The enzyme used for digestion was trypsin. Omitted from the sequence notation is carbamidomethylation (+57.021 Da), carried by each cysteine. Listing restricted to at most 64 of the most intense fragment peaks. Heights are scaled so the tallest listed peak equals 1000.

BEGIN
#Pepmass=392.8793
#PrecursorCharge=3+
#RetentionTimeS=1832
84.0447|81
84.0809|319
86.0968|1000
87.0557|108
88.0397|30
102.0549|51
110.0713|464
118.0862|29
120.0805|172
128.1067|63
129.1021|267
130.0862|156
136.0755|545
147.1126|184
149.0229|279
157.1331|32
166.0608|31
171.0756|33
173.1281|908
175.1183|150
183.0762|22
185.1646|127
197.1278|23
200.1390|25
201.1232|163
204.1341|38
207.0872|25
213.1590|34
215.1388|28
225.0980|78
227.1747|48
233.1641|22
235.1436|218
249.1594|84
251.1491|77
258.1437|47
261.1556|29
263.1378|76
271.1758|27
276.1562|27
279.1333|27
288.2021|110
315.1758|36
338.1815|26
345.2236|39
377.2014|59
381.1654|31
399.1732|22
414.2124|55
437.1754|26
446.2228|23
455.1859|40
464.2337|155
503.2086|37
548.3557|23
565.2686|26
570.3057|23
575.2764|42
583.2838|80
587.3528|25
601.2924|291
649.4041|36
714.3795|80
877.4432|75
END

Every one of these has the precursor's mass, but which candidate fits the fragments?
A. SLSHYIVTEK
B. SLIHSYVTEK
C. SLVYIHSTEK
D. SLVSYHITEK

C, which is SLVYIHSTEK. The counts of b and y ions that match are 4 for A, 4 for B, 8 for C and 5 for D.

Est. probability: 0.99
Matched peaks: L/I immonium at 86.0968 | a2 at 173.1281 | Y immonium at 136.0755 | H immonium at 110.0713 | K-NH3 immonium at 84.0809 | y5 at 601.2924 | y1-H2O at 129.1021 | internal VY-CO at 235.1436 | y1 at 147.1126 | b2 at 201.1232 | y1-NH3 at 130.0862 | y4 at 464.2337 | internal LV-CO at 185.1646 | E-H2O immonium at 84.0447 | y5-H2O at 583.2838 | y6 at 714.3795 | internal HS at 225.0980 | internal IH at 251.1491 | internal VY at 263.1378 | y7 at 877.4432 | y3 at 377.2014 | internal YIH at 414.2124 | E immonium at 102.0549 | y2-H2O at 258.1437 | internal HSTE at 455.1859 | internal LV at 213.1590 | y2 at 276.1562 | internal IHS at 338.1815 | internal HS-H2O at 207.0872 | y4-H2O at 446.2228